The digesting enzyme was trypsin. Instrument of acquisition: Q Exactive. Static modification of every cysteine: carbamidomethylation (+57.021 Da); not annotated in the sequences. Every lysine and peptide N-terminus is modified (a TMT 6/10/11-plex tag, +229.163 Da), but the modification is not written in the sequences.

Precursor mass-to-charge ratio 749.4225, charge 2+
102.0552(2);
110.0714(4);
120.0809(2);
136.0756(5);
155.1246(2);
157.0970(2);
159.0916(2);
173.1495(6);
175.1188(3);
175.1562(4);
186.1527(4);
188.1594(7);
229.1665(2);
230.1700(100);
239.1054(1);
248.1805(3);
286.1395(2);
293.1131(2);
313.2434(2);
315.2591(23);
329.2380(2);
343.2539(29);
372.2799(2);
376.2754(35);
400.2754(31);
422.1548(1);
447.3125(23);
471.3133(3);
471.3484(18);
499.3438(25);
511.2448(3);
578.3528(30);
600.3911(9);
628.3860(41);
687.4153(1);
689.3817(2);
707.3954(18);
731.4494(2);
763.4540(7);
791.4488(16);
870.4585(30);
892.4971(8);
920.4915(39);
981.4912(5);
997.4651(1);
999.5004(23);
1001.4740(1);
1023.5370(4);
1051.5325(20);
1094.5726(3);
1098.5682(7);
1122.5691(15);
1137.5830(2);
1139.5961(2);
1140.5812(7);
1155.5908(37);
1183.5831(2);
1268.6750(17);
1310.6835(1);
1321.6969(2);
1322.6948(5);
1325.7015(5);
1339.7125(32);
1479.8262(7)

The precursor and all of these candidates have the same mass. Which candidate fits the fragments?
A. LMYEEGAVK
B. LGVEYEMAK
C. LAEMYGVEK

B, i.e. LGVEYEMAK. b and y ions that find a matching peak: 4 for A, 16 for B and 4 for C.

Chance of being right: 0.99
Annotation:
- y1, 376.2754
- y2, 447.3125
- y3, 578.3528
- y4, 707.3954
- y5, 870.4585
- y6, 999.5004
- y7, 1098.5682
- y8, 1155.5908
- b1, 343.2539
- b2, 400.2754
- b3, 499.3438
- b4, 628.3860
- b5, 791.4488
- b6, 920.4915
- b7, 1051.5325
- b8, 1122.5691
- y4-H2O, 689.3817
- y6-H2O, 981.4912
- y8-H2O, 1137.5830
- a1, 315.2591
- a2, 372.2799
- a3, 471.3484
- a4, 600.3911
- a5, 763.4540
- a6, 892.4971
- a7, 1023.5370
- a8, 1094.5726
- int(GV), 157.0970
- int(GVE), 286.1395
- int(EY), 293.1131
- int(EYE), 422.1548
- Imm-E, 102.0552
- Imm-Y, 136.0756
- cleaved tag, 230.1700